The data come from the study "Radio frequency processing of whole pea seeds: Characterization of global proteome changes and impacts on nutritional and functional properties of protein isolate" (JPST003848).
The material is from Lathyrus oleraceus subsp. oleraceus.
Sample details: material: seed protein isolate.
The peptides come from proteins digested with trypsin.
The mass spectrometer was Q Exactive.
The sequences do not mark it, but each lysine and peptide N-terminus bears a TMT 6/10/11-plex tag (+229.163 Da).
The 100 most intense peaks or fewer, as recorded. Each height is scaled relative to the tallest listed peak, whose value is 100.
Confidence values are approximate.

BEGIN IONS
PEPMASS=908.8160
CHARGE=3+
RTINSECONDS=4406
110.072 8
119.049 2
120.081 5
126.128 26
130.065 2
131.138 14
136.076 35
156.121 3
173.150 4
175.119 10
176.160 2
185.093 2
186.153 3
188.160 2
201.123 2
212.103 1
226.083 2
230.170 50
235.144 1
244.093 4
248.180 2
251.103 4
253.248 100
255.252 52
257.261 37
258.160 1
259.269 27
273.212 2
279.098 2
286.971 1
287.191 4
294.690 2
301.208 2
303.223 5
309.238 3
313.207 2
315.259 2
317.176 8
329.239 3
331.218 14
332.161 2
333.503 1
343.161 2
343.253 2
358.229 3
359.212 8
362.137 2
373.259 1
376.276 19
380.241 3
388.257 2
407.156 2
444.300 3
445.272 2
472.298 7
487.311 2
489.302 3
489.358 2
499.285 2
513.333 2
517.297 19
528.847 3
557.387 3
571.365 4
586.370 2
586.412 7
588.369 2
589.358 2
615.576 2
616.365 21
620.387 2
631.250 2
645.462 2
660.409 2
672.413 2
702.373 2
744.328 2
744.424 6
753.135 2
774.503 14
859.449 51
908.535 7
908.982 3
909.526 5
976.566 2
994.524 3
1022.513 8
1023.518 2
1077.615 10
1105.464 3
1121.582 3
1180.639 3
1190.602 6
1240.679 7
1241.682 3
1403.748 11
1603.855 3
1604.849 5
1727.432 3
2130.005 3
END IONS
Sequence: TWVQDYVSLYYTSDEKLR
Estimated confidence: high, 99%
Modifications: only the fixed ones
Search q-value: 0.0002
Order not fixed by the main ion series: S8-L9, K16-L17
Explained peaks: 126.128 (tag reporter), 131.138 (tag reporter), 136.076 (immonium Y), 175.119 (y1), 230.170 (cleaved tag), 303.223 (a1), 331.218 (b1), 343.161 (internal-VQD), 407.156 (internal-QDY), 445.272 (y5²⁺), 489.302 (a2), 499.285 (b2-H2O), 517.297 (b2), 588.369 (a3), 616.365 (b3), 645.462 (y3), 702.373 (y9²⁺), 744.424 (b4), 774.503 (y4), 859.449 (b5), 976.566 (y6), 994.524 (a6), 1022.513 (b6), 1023.518 (b6+i), 1077.615 (y7), 1121.582 (b7), 1190.602 (b8-H2O), 1240.679 (y8), 1241.682 (y8+i), 1403.748 (y9), 1603.855 (y11), 1604.849 (y11+i)